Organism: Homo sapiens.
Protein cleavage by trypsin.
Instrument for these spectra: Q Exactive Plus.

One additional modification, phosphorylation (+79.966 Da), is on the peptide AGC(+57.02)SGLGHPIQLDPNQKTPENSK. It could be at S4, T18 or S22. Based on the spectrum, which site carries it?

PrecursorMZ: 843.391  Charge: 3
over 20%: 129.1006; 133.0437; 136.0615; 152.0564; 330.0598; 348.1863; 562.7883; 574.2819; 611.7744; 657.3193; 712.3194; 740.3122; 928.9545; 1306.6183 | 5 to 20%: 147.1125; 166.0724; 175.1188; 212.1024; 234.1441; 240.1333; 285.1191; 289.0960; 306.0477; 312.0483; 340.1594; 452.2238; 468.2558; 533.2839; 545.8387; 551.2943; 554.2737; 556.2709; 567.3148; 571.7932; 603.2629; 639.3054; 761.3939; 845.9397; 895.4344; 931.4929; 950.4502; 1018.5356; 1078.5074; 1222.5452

The peptide is AGC(+57.02)SGLGHPIQLDPNQKT(+79.97)PENSK; the site is T18. The ions y2 at 234.1441, y3 at 348.1863 and y5 at 574.2819 fit T18 and not S22. Putting the modification on T18 matches y10²⁺ at 611.7744, b8 at 740.3122 and b13 at 1306.6183; putting it on S4 does not.

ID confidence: 99%
Fragment assignments:
129.1006 y1-H2O
133.0437 imm C(cam)
147.1125 y1
212.1024 int PN
234.1441 y2
289.0960 b3
340.1594 int PNQ
348.1863 y3
468.2558 int PNQK
556.2709 y5-H2O
562.7883 y10-H3PO4²⁺
567.3148 int PIQLD
574.2819 y5
611.7744 y10²⁺
657.3193 y6-H3PO4
712.3194 a8
740.3122 b8
845.9397 y15-H3PO4²⁺
928.9545 b18-H3PO4²⁺
950.4502 b10
1078.5074 b11
1222.5452 y10
1306.6183 b13